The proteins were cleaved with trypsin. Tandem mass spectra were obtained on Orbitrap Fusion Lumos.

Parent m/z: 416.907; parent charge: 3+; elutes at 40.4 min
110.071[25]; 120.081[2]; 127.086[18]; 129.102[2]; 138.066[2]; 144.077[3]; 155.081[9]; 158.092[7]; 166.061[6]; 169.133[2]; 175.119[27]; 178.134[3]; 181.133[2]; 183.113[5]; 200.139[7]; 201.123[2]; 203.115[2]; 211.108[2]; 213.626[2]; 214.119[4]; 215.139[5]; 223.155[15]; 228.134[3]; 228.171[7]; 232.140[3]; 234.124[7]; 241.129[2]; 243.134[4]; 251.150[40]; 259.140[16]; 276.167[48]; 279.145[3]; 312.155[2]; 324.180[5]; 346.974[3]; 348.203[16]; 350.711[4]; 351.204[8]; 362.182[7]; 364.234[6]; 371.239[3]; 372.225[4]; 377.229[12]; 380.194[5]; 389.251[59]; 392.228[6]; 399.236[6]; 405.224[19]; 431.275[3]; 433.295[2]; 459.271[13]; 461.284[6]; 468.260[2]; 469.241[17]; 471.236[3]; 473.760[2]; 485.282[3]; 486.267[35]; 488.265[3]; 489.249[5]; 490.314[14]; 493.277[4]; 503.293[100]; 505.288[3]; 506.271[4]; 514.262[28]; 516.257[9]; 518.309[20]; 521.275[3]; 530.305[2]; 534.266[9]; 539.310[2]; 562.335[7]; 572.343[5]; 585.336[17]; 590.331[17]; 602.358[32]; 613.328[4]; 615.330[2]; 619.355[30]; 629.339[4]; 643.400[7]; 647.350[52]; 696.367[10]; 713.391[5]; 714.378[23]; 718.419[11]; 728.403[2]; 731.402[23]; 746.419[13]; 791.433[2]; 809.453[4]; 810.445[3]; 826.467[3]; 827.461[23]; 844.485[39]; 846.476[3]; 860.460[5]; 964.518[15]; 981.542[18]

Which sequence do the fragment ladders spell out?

With a charge of 3+, the precursor at m/z 416.907 amounts to 1247.699 Da as a neutral molecule.

Start at 19.018 (water plus a proton) and follow the y series from the C-terminus:
y1 175.119: +156.101 = R
y2 276.167: +101.048 = T
y3 389.251: +113.084 = L/I
y4 503.293: +114.042 = N
y5 602.358: +99.065 = V
y6 731.402: +129.044 = E
y7 844.485: +113.083 = L/I
y8 981.542: +137.057 = H
Whole peptide (MH+) minus the last y ion: 267.16 = unidentified residues

b-ion ladder, read starting at the N-terminus, from a single proton (1.007):
b2 155.081: +154.074 = perhaps G + P (order unknown)
b4 405.224: +250.143 = perhaps H + L/I (order unknown)
b5 518.309: +113.085 = L/I
b6 647.350: +129.041 = E
b7 746.419: +99.069 = V
b8 860.460: +114.041 = N
What is left from the last b ion to MH+ less water: 370.24 = unidentified residues

Across the two ladders, b 155.081 to the complement of y 981.542: 113.09 = L/I

Result: (154.074 Da)LHLEVNLTR, incomplete where a mass is shown. L stands for leucine or isoleucine, which have the same mass.

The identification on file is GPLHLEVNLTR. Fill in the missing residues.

GP weighs 154.074, for the gap of 154.074.
Total: 1247.699 Da calculated, 1247.699 Da from the precursor.

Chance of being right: 99%
Fragment matches: [(503.293, "y4"), (389.251, "y3"), (647.350, "b6"), (276.167, "y2"), (251.150, "internal LH"), (844.485, "y7"), (486.267, "y4-17"), (602.358, "y5"), (619.355, "a6"), (175.119, "y1"), (110.071, "immonium H"), (827.461, "y7-17"), (731.402, "y6"), (714.378, "y6-17"), (518.309, "b5"), (405.224, "b4"), (127.086, "a2"), (981.542, "y8"), (585.336, "y5-17"), (590.331, "internal PLHLE"), (259.140, "y2-17"), (348.203, "internal PLH"), (964.518, "y8-17"), (223.155, "internal LH-28"), (490.314, "a5"), (746.419, "b7"), (377.229, "a4"), (718.419, "a7"), (155.081, "b2"), (158.092, "y1-17"), (362.182, "internal HLE-18"), (200.139, "internal NL-28"), (364.234, "internal LHL"), (461.284, "internal PLHL"), (380.194, "internal HLE"), (324.180, "b6(2+)"), (713.391, "y6-18"), (860.460, "b8"), (215.139, "internal LT"), (214.119, "internal VN"), (243.134, "internal LE"), (372.225, "y3-17"), (629.339, "b6-18"), (493.277, "internal LHLE"), (371.239, "y3-18"), (485.282, "y4-18"), (228.134, "internal NL"), (728.403, "b7-18"), (203.115, "b4(2+)"), (539.310, "y9-17(2+)")]